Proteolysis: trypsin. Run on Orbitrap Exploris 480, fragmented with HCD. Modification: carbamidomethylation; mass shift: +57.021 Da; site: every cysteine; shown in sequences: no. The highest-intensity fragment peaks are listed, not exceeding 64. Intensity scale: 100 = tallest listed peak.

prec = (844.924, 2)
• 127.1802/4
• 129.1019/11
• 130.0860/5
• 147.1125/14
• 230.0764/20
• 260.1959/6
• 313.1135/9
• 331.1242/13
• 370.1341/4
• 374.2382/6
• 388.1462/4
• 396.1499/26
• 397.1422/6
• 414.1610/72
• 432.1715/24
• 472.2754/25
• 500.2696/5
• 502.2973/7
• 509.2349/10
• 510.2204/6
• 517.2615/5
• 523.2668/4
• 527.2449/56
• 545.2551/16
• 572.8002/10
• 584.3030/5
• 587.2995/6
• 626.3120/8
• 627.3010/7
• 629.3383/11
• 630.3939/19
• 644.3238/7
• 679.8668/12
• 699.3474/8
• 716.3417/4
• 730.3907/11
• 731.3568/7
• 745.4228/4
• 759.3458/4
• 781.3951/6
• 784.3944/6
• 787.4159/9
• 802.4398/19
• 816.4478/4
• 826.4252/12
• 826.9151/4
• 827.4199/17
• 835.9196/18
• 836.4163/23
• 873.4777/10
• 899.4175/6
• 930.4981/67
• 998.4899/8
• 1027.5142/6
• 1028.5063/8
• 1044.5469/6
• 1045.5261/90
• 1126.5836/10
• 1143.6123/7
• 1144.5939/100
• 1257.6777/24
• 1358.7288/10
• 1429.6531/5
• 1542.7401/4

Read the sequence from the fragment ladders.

Since the precursor at m/z 844.924 has charge 2+, its neutral mass is 1687.833 Da.

y series read C-terminus first; origin at water plus a proton (19.018):
y1 147.1125: +128.0947 = K
y2 260.1959: +113.0834 = L/I
y3 374.2382: +114.0423 = N
y4 502.2973: +128.0591 = Q
y5 630.3939: +128.0966 = K
y6 745.4228: +115.0289 = D
y7 802.4398: +57.0170 = G
y8 873.4777: +71.0379 = A
y9 930.4981: +57.0204 = G
y10 1045.5261: +115.0280 = maybe D
y11 1144.5939: +99.0678 = V
y12 1257.6777: +113.0838 = L/I
y13 1358.7288: +101.0511 = T
From the final y ion to the whole peptide (MH+): 330.11 = an open gap

b series from the N-terminal end, starting value H+ (1.007):
b2 230.0764: +229.0691 = a gap (could be D + N, in either order)
b3 331.1242: +101.0478 = T
b4 432.1715: +101.0473 = T
b5 545.2551: +113.0836 = L/I
b6 644.3238: +99.0687 = V
b7 759.3458: +115.0220 = maybe D
b? 1429.6531: +670.3073 = an open gap
b? 1542.7401: +113.0870 = L/I
Remainder from the last b ion to MH+ minus water: 128.09 = K

Putting the steps together: (229.0691 Da)TTLV(115.0220 Da)GAGDKQNLK. This is not a full sequence. Leu and Ile weigh the same, so both are written L.

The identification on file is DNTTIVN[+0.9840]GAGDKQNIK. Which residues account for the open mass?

229.0691: DN, 229.070 by calculation
115.0220: N[+0.9840], 115.027 by calculation
Peptide mass: 1687.838 Da (calculated).

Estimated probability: 0.99
Marked peaks: 129.1019 y1-18, 130.0860 y1-17, 147.1125 y1, 230.0764 b2, 260.1959 y2, 313.1135 b3-18, 331.1242 b3, 374.2382 y3, 414.1610 b4-18, 432.1715 b4, 502.2973 y4, 517.2615 a5, 523.2668 y10^2, 527.2449 b5-18, 545.2551 b5, 572.8002 y11^2, 626.3120 b6-18, 627.3010 b6-17, 629.3383 y12^2, 630.3939 y5, 644.3238 b6, 679.8668 y13^2, 730.3907 y14^2, 731.3568 a7, 745.4228 y6, 759.3458 b7, 787.4159 y15^2, 802.4398 y7, 835.9196 p-18^2, 836.4163 p-17^2, 873.4777 y8, 930.4981 y9, 1027.5142 y10-18, 1028.5063 y10-17, 1045.5261 y10, 1126.5836 y11-18, 1144.5939 y11, 1257.6777 y12, 1358.7288 y13, 1429.6531 b14, 1542.7401 b15